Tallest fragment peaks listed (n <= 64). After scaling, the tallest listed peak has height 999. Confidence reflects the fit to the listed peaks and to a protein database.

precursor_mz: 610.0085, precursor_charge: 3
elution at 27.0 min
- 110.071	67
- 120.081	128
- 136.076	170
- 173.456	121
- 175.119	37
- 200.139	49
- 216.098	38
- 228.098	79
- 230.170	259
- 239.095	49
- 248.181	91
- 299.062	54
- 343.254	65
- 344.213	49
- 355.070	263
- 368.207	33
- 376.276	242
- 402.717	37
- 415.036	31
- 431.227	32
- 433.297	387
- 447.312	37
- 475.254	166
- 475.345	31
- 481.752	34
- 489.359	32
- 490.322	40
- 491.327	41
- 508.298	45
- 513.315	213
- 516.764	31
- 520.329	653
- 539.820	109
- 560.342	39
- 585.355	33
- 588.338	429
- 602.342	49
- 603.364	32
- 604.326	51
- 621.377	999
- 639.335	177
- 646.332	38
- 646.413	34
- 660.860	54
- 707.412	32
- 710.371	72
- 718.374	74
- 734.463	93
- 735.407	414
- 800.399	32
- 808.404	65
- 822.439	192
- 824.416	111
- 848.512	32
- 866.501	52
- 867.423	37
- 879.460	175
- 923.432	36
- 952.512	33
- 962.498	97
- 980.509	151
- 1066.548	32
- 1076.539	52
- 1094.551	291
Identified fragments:
- immonium F, 120.081
- int. TN, 216.098
- cleaved tag, 230.170
- b1, 344.213
- y1, 376.276
- y2, 433.297
- b2, 475.254
- y3, 520.329
- a3, 560.342
- b3, 588.338
- y4-H2O, 603.364
- precursor-NH3³⁺, 604.326
- y4, 621.377
- a4, 707.412
- b4-NH3, 718.374
- y5, 734.463
- b4, 735.407
- b5, 822.439
- y6, 848.512
- b6, 879.460
- a7, 952.512
- b7-H2O, 962.498
- b7, 980.509
- b8-H2O, 1076.539
- b8, 1094.551
ID: (+229.16)-NMLFSGTNITSGK(+229.16) [almost certain]
Molecular formula: C74[13C]8H136N18[15N]2O24S; Calculated monoisotopic mass: 1826.9966 Da; Error: +3.9 ppm; Matched intensity: 66%; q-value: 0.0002; Source protein: Sarcoplasmic/endoplasmic reticulum calcium ATPase 3 (ATP2A3, Q93084); Taxon: Homo sapiens; Measured neutral mass: 1827.004 Da

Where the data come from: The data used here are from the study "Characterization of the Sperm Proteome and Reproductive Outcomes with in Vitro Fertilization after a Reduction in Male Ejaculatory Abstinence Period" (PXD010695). Source organism: Homo sapiens. The study asks why semen from a short ejaculatory abstinence gives better sperm quality and IVF outcomes. Normal men gave a semen sample after 3–7 days of abstinence and a second one after 1–3 hours, and sperm proteomes and protein lysine modifications were compared between the two abstinence periods. The sample: material: sperm from semen; clinical group: normal. The digest was prepared with trypsin. MS2 spectra: HCD, acquired on Orbitrap Fusion.